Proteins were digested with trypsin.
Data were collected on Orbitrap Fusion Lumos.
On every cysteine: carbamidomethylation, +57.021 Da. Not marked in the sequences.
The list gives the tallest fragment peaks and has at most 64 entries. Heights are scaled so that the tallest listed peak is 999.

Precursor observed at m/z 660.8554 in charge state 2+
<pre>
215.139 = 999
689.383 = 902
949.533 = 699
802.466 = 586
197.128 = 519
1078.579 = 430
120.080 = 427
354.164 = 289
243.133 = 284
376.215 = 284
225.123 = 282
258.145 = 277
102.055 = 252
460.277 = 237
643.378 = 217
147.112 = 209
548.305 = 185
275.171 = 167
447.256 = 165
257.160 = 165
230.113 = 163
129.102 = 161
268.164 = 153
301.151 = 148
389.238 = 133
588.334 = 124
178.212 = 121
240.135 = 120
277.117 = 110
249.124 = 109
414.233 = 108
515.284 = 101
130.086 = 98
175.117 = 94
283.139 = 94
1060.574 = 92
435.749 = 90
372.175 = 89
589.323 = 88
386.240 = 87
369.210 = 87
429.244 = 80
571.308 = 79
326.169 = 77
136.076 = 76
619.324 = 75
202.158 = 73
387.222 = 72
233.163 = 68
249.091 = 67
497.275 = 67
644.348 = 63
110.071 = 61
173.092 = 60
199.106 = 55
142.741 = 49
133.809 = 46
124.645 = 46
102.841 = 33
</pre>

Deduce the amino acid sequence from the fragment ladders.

The neutral mass calculated from the precursor m/z 660.8554 and charge 2+ is 1319.696 Da.

y ladder as read from the C-terminus, with water plus a proton (19.018) as the base:
y1 147.112: +128.094 = K
y3 389.238: +242.126 = a gap, perhaps E + L/I, or K + N
y4 460.277: +71.039 = A
y5 588.334: +128.057 = Q
y6 689.383: +101.049 = T
y7 802.466: +113.083 = L/I
y8 949.533: +147.067 = F
y9 1078.579: +129.046 = E
The gap from the last y ion to the whole peptide (MH+) is 242.12, which corresponds to a gap, perhaps E + L/I, or K + N

With a proton (1.007) as the starting point, the b ladder from the N-terminus reads:
b2 243.133: +242.126 = a gap, perhaps E + L/I, or K + N
b3 372.175: +129.042 = E

That gives {242.126}EFLTQA{242.126}K; these steps do not settle the rest. Each L may be isoleucine.

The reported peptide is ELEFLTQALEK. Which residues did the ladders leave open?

242.126 = EL (calculated 242.127)
242.126 = LE (calculated 242.127)
Peptide mass: 1319.697 Da (calculated).

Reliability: almost certain
Fragment ions:
102.055  a1
120.080  immonium F
129.102  y1-H2O
130.086  y1-NH3
147.112  y1
215.139  a2
225.123  b2-H2O
230.113  internal-TQ
243.133  b2
249.124  internal-EF-CO
258.145  y2-H2O
277.117  internal-EF
283.139  internal-TQA-H2O
301.151  internal-TQA
354.164  b3-H2O
372.175  b3
389.238  y3
414.233  internal-LTQA
460.277  y4
571.308  y5-NH3
588.334  y5
689.383  y6
802.466  y7
949.533  y8
1060.574  y9-H2O
1078.579  y9